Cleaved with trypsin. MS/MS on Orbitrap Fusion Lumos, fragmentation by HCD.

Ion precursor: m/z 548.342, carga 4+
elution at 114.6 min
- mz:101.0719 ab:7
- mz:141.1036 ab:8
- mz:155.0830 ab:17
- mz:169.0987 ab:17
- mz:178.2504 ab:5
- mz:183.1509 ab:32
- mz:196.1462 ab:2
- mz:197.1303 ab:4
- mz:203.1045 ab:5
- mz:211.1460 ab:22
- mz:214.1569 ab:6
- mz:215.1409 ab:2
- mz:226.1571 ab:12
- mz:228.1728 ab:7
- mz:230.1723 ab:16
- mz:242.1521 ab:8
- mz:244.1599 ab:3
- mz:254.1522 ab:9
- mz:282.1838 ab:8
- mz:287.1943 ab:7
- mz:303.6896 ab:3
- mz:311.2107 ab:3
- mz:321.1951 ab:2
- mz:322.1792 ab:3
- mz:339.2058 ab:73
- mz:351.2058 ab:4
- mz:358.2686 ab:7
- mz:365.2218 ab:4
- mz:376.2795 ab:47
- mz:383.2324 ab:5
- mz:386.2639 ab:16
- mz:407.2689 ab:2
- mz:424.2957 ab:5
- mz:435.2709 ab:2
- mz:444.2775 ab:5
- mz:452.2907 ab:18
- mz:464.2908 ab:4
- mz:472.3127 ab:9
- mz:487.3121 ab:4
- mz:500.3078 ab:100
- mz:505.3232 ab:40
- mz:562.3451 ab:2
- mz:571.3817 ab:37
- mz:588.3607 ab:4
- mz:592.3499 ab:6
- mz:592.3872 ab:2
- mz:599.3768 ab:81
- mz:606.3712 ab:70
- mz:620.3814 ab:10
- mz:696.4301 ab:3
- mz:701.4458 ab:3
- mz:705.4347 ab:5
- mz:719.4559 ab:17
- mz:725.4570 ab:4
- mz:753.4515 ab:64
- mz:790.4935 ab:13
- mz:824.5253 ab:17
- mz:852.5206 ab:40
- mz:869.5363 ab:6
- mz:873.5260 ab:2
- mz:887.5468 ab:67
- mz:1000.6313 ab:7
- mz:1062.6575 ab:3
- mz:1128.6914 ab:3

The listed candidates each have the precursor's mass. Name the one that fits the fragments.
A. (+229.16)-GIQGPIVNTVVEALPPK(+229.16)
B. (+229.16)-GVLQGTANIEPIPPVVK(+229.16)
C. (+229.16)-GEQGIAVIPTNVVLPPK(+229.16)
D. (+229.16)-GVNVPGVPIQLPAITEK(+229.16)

D fits best. Tally of matched b and y ions: 2 for A, 3 for B, 2 for C and 18 for D.

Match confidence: confident, 99%
Identified fragments: {"y1": 376.2795, "y2": 505.3232, "y3": 606.3712, "y3++": 303.6896, "y4": 719.4559, "y5": 790.4935, "y6": 887.5468, "y6++": 444.2775, "y7": 1000.6313, "y8": 1128.6914, "b1": 287.1943, "b2": 386.2639, "b3": 500.3078, "b4": 599.3768, "b5": 696.4301, "b6": 753.4515, "b7": 852.5206, "b9": 1062.6575, "y2-H2O": 487.3121, "y2-H2O++": 244.1599, "y3-H2O": 588.3607, "y4-H2O": 701.4458, "y6-H2O": 869.5363, "y6-H2O++": 435.2709, "a2": 358.2686, "a3": 472.3127, "a4": 571.3817, "a6": 725.4570, "a7": 824.5253, "int(PA-CO)": 141.1036, "int(PG)": 155.0830, "int(PA)": 169.0987, "int(PI-CO)": 183.1509, "int(VP)": 197.1303, "int(PI)": 211.1460, "int(IQ-CO)": 214.1569, "int(IT)": 215.1409, "int(IQ)": 242.1521, "int(VPG)": 254.1522, "int(LPA)": 282.1838, "int(PIQ)": 339.2058, "int(PGVP)": 351.2058, "int(PAIT)": 383.2324, "int(PIQL)": 452.2907, "int(PGVPI)": 464.2908, "int(PGVPIQ)": 592.3499, "int(PIQLPA)": 620.3814, "Imm-Q": 101.0719, "intact tag": 230.1723}